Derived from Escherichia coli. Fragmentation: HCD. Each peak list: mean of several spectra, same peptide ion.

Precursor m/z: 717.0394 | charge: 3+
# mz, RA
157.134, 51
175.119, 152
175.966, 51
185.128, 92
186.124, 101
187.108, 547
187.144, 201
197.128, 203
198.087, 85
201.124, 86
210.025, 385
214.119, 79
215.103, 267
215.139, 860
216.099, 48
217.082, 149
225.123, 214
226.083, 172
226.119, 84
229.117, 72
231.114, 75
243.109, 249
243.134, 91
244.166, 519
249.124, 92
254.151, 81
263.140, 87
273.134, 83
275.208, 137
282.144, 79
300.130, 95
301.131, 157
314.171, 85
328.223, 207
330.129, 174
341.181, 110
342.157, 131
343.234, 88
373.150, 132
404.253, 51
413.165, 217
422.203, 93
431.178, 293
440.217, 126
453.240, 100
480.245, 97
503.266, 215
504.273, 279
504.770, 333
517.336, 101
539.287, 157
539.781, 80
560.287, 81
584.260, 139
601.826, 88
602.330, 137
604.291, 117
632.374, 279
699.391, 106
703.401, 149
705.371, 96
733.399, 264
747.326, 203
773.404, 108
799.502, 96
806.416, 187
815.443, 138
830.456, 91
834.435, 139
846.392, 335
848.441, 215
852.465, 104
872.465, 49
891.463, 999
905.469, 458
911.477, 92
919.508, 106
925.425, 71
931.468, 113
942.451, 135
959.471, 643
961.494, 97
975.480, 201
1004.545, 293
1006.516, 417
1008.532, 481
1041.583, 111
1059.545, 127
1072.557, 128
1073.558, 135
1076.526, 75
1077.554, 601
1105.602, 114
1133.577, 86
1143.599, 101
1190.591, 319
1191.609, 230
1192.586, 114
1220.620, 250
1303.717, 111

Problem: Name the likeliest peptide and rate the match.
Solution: NQGFHYVLIATGTDKNSGVK, almost certain

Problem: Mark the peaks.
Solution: 504.273 is y5, 632.374 is y6, 848.441 is y8, 905.469 is y9, 453.240 is y9^2+, 1006.516 is y10, 1077.554 is y11, 539.287 is y11^2+, 1303.717 is y13, 243.109 is b2, 300.130 is b3, 584.260 is b5, 747.326 is b6, 846.392 is b7, 959.471 is b8, 480.245 is b8^2+, 1072.557 is b9, 1143.599 is b10, 187.108 is y4-17^2+, 1059.545 is y11-18, 226.083 is b2-17, 942.451 is b8-17, 931.468 is a8, 342.157 is int. GFH, 539.781 is y11^2+ isotope, 1073.558 is b9 isotope

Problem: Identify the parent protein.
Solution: Putative oxidoreductase YgfK (ygfK, Q46811), residues 632 to 651.

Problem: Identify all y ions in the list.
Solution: y5, y6, y8, y9, y10, y11 and y13.